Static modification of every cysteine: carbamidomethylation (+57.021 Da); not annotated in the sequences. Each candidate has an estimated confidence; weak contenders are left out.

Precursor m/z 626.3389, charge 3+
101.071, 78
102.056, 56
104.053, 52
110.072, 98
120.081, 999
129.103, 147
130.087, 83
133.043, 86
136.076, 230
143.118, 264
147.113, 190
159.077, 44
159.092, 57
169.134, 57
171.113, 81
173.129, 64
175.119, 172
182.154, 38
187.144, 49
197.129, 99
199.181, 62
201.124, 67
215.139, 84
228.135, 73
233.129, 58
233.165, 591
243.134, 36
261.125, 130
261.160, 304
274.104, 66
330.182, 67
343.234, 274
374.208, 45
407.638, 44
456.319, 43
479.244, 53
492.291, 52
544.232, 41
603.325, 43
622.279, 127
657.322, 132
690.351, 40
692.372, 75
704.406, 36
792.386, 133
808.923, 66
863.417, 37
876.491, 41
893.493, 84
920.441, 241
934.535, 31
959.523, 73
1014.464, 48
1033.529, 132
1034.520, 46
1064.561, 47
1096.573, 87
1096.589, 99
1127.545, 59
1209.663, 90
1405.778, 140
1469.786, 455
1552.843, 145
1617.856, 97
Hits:
1. LFFPYLHDM[Oxidation]LQLPVK, probability 99%
Modifications: oxidation on M9; Monoisotopic mass: 1875.9957 Da; Error: -0.4 ppm; Share of listed intensity explained: 58%; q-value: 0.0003; Precursor neutral mass: 1875.995 Da; Order not shown by the fragments: L1-F2, P4-Y5, D8-Q11, P13-V14
Annotated peaks: 101.071 [Q immonium], 104.053 [M immonium], 110.072 [H immonium], 120.081 [F immonium], 129.103 [y1-18], 130.087 [y1-17], 136.076 [Y immonium], 147.113 [y1], 169.134 [int(PV-28)], 197.129 [int(PV)], 233.129 [int(PY-28)], 233.165 [a2], 261.125 [int(PY)], 261.160 [b2], 343.234 [y3], 374.208 [int(PYL)], 456.319 [y4], 808.923 [y13^2], 959.523 [y8], 1096.589 [y9], 1209.663 [y10], 1405.778 [y12-64], 1469.786 [y12]

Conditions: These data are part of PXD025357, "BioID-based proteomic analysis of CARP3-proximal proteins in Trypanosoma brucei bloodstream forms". Sample organism: Trypanosoma brucei. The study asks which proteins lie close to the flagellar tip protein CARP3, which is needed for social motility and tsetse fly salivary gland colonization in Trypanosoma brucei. Proteolysis was carried out with trypsin. Note that the instrument was Q Exactive. Fragment peaks have been charge-reduced to 1+ wherever their charge could be determined.